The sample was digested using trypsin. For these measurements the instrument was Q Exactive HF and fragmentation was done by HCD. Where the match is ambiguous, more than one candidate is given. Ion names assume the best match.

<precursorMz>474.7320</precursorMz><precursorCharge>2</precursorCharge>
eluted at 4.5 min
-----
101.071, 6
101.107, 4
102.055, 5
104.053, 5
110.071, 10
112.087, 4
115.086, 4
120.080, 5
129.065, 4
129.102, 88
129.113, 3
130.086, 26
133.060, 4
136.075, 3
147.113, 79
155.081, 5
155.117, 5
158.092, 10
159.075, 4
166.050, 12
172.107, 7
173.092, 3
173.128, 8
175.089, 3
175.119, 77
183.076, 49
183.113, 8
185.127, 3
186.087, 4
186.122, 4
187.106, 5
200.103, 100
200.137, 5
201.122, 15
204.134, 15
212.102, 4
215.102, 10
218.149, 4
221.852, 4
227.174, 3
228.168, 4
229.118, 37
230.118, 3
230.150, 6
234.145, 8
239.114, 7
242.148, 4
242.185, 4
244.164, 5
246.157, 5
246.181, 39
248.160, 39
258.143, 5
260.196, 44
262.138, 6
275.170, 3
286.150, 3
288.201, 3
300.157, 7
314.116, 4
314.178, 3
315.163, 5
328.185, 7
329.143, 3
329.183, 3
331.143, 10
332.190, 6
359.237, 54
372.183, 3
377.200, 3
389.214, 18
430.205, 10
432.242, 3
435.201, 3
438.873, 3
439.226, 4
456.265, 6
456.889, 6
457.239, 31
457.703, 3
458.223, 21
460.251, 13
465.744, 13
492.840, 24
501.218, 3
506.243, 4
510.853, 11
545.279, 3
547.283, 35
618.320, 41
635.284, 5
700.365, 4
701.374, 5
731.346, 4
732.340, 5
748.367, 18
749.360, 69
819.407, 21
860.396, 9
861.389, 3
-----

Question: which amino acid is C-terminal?
It is lysine (K).

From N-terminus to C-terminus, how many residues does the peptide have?
Residue count: 10.

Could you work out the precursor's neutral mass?
947.449 Da, which is the difference m/z − 1.00728 multiplied by 2.

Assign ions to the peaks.
101.071 -> Imm-Q; 101.107 -> Imm-K; 104.053 -> Imm-M; 129.102 -> y1-H2O; 130.086 -> y1-NH3; 147.113 -> y1; 172.107 -> a2; 183.076 -> b2-NH3; 186.122 -> y2-H2O; 187.106 -> y2-NH3; 200.103 -> b2; 204.134 -> y2; 314.116 -> b3-NH3; 315.163 -> y3-NH3; 331.143 -> b3; 332.190 -> y3; 372.183 -> y4-NH3; 389.214 -> y4; 430.205 -> y9-H2O++; 460.251 -> y5; 547.283 -> y6; 618.320 -> y7; 731.346 -> y8-H2O; 732.340 -> y8-NH3; 749.360 -> y8; 860.396 -> y9-NH3

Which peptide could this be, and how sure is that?
AQMASAGQGK
Match probability: 99%

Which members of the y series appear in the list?
y1, y2, y3, y4, y5, y6, y7 and y8.

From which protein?
Myosin-14 (MYH14, Q7Z406), residues 1648 to 1657.

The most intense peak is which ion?
m/z: 200.103 | Ion: b2 | Description: the first 2 residues (AQ), charge 1+